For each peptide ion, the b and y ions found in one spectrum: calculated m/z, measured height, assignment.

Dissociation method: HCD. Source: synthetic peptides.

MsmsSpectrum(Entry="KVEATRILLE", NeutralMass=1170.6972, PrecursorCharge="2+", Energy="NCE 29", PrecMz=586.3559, mz_array=[148.060, 228.171, 261.145, 343.203, 357.213, 374.229, 399.745, 428.250, 456.287, 512.829, 529.298, 643.414, 685.399, 744.461, 798.483, 815.499, 911.567, 944.541, 1024.651, 1043.609], intensity_array=[103, 175, 165, 21, 62, 21, 52, 31, 330, 495, 10, 31, 31, 93, 52, 258, 103, 1000, 41, 557], ann=["y1+", "b2+", "y2+", "b6++", "b3+", "y3+", "b7++", "b4+", "b8++", "b9++", "b5+", "y5+", "b6+", "y6+", "b7+", "y7+", "b8+", "y8+", "b9+", "y9+"])

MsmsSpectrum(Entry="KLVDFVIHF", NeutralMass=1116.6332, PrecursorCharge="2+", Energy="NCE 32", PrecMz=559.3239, mz_array=[166.086, 242.186, 303.145, 341.255, 416.229, 456.282, 476.784, 515.298, 603.350, 662.366, 702.419, 777.393, 815.503, 876.461, 989.545], intensity_array=[130, 120, 1000, 70, 200, 70, 70, 40, 60, 100, 220, 200, 340, 340, 190], ann=["y1+", "b2+", "y2+", "b3+", "y3+", "b4+", "b8++", "y4+", "b5+", "y5+", "b6+", "y6+", "b7+", "y7+", "y8+"])

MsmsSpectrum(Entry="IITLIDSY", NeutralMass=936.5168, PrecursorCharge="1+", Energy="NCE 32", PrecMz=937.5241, mz_array=[182.081, 227.175, 269.113, 328.223, 384.140, 441.307, 497.224, 554.391, 610.308, 669.418], intensity_array=[40, 430, 90, 1000, 30, 350, 20, 30, 20, 20], ann=["y1+", "b2+", "y2+", "b3+", "y3+", "b4+", "y4+", "b5+", "y5+", "b6+"])

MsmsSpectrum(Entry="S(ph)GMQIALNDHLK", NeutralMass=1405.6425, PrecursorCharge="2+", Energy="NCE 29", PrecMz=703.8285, mz_array=[147.113, 225.027, 260.197, 356.068, 397.256, 405.727, 484.126, 512.283, 526.298, 591.819, 597.210, 620.329, 626.326, 739.410, 810.447, 923.531, 1051.589], intensity_array=[100, 60, 70, 310, 130, 20, 210, 50, 180, 40, 60, 30, 190, 360, 1000, 570, 440], ann=["y1+", "b2+", "y2+", "b3+", "y3+", "y7++", "b4+", "y4+", "y9++", "y10++", "b5+", "y11++", "y5+", "y6+", "y7+", "y8+", "y9+"])

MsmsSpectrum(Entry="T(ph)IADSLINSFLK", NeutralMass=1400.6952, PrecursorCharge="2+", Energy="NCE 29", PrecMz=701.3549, mz_array=[147.113, 260.197, 295.105, 494.297, 608.340, 721.424, 834.508, 921.540, 1036.567, 1107.604, 1220.688], intensity_array=[90, 90, 90, 70, 320, 420, 190, 390, 550, 1000, 230], ann=["y1+", "y2+", "b2+", "y4+", "y5+", "y6+", "y7+", "y8+", "y9+", "y10+", "y11+"])

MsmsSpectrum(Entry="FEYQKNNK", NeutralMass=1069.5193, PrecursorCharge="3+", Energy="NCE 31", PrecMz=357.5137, mz_array=[147.113, 261.156, 277.118, 375.199, 397.711, 462.233, 503.294, 631.352], intensity_array=[520, 380, 440, 1000, 820, 400, 940, 500], ann=["y1+", "y2+", "b2+", "y3+", "y6++", "y7++", "y4+", "y5+"])

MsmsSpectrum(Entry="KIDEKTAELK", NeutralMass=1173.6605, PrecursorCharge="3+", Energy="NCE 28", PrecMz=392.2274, mz_array=[147.113, 242.186, 260.197, 345.213, 357.213, 389.239, 393.721, 409.735, 458.243, 460.277, 467.248, 486.256, 514.785, 523.790, 561.324, 614.351, 689.419, 818.462, 915.478, 933.489], intensity_array=[492, 123, 862, 92, 400, 200, 31, 277, 185, 692, 400, 169, 154, 523, 1000, 169, 123, 77, 62, 123], ann=["y1+", "b2+", "y2+", "y6++", "b3+", "y3+", "b7++", "y7++", "b8++", "y4+", "y8++", "b4+", "b9++", "y9++", "y5+", "b5+", "y6+", "y7+", "b8+", "y8+"])

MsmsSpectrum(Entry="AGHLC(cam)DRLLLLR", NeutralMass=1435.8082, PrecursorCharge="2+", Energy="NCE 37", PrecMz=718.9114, mz_array=[129.066, 175.119, 266.125, 288.203, 379.209, 392.282, 401.287, 405.687, 462.229, 514.371, 518.771, 529.811, 539.240, 575.313, 586.353, 627.455, 631.856, 654.266, 654.882, 683.393, 783.556, 810.368, 923.452, 1036.536, 1149.620, 1262.704], intensity_array=[20, 930, 1000, 110, 160, 160, 110, 110, 120, 90, 180, 20, 40, 70, 60, 160, 20, 100, 90, 30, 110, 70, 40, 160, 140, 110], ann=["b2+", "y1+", "b3+", "y2+", "b4+", "y6++", "y3+", "b7++", "b8++", "y4+", "b9++", "y8++", "b5+", "b10++", "y9++", "y5+", "b11++", "b6+", "y10++", "y11++", "y6+", "b7+", "b8+", "b9+", "b10+", "b11+"])

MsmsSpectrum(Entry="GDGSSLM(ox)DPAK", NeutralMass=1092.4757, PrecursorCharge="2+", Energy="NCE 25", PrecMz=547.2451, mz_array=[147.113, 173.056, 218.150, 230.077, 315.203, 317.109, 389.194, 404.141, 430.230, 432.710, 461.221, 517.225, 518.734, 577.265, 664.261, 690.349, 777.381, 779.288, 864.413, 921.435, 947.378], intensity_array=[80, 240, 20, 140, 370, 160, 110, 40, 190, 90, 230, 30, 60, 460, 30, 470, 1000, 90, 180, 320, 30], ann=["y1+", "b2+", "y2+", "b3+", "y3+", "b4+", "y7++", "b5+", "y4+", "y8++", "y9++", "b6+", "y10++", "y5+", "b7+", "y6+", "y7+", "b8+", "y8+", "y9+", "b10+"])

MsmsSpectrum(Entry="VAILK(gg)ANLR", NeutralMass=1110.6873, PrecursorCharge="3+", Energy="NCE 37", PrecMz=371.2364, mz_array=[171.113, 175.119, 284.197, 288.203, 402.246, 473.283, 715.421, 828.505], intensity_array=[230, 360, 50, 140, 240, 1000, 440, 360], ann=["b2+", "y1+", "b3+", "y2+", "y3+", "y4+", "y5+", "y6+"])